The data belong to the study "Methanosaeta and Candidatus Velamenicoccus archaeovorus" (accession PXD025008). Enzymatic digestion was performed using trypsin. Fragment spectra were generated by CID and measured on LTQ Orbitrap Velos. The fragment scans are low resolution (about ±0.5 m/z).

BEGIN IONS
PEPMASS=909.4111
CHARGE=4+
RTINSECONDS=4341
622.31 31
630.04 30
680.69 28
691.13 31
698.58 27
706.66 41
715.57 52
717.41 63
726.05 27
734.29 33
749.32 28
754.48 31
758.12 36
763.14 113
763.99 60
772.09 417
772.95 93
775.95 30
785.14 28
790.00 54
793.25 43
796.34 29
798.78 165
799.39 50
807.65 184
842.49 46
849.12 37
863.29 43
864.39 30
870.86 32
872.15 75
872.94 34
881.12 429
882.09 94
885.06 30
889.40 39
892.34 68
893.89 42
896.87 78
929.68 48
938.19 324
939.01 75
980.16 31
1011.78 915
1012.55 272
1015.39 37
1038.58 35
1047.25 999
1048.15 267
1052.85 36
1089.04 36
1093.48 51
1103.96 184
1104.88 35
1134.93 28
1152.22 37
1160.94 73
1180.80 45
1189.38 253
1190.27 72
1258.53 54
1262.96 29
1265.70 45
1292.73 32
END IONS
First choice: YYHVNADM(+15.99)TFGNLAFNPDDYHAAVDEVIAAM(+15.99)K [0.90]
Modifications: oxidation on M8 and oxidation on M31 | Formula: C162H232N40O52S2 | Theoretical neutral mass: 3633.6181 Da | Precursor mass error: -0.8 ppm | Intensity explained: 57% | Bonds covered: 5 of 31 | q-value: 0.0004
Assignments: 772.09 = b13^2, 807.65 = b14^2, 863.29 = b7, 864.39 = b7 13C, 881.12 = y16^2 or b15^2, 892.34 = y8, 938.19 = y17^2 or b16^2, 1011.78 = y18^2, 1047.25 = y19^2, 1103.96 = y20^2 or y30^3, 1189.38 = y22^2, 1258.53 = b10